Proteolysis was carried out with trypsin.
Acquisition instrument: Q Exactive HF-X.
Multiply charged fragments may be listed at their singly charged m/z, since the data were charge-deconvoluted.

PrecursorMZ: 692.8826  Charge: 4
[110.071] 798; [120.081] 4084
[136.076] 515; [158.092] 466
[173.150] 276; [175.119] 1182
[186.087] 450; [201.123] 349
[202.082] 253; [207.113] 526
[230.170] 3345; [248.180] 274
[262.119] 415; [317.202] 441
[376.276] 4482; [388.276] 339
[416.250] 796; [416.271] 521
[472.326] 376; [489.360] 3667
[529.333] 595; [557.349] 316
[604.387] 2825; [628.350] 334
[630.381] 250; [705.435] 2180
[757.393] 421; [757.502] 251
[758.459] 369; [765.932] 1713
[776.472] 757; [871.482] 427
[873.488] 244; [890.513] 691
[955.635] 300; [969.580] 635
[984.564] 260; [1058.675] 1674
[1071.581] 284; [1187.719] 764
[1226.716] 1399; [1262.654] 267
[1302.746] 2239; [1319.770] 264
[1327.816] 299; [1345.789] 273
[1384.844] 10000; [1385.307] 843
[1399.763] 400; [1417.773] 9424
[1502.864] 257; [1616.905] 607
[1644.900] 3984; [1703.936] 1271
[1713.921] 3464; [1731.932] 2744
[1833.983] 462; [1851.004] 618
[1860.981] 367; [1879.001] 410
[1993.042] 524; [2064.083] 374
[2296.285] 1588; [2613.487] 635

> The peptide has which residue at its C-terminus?
It is lysine (K).

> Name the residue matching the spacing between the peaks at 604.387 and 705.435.
The gap equals 101.048 and corresponds to threonine (T), which has a residue mass of 101.048.

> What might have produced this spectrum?
[TMT6plex]-WITAK[TMT6plex]EDDLNSFNATDLK[TMT6plex] (confidence 99%)

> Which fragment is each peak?
ion	m/z
y1	376.276
y2	489.360
y3	604.387
y4	705.435
y5	776.472
y6	890.513
b1	416.250
b2	529.333
b3	630.381
b5	1058.675
b6	1187.719
b7	1302.746
b8	1417.773
b9 2+	765.932
b10	1644.900
b11	1731.932
b12	1879.001
b13	1993.042
b14	2064.083
y5-H2O	758.459
y6-NH3	873.488
b8-H2O	1399.763
b11-H2O	1713.921
b12-H2O	1860.981
a10	1616.905
a11	1703.936
a12	1851.004
internal NA-CO	158.092
internal NA	186.087
internal NS	202.082
internal FN	262.119
immonium F	120.081
cleaved tag	230.170

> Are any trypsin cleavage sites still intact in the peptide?
The count is 1, after K5.

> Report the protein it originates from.
Leukotriene A-4 hydrolase (LTA4H, P09960), residues 476 to 493.

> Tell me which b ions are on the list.
b1, b2, b3, b5, b6, b7, b8, b9, b10, b11, b12, b13 and b14.

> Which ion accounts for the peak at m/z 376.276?
What appears at m/z 376.276 is y1, namely the last residue (K), charge 1+.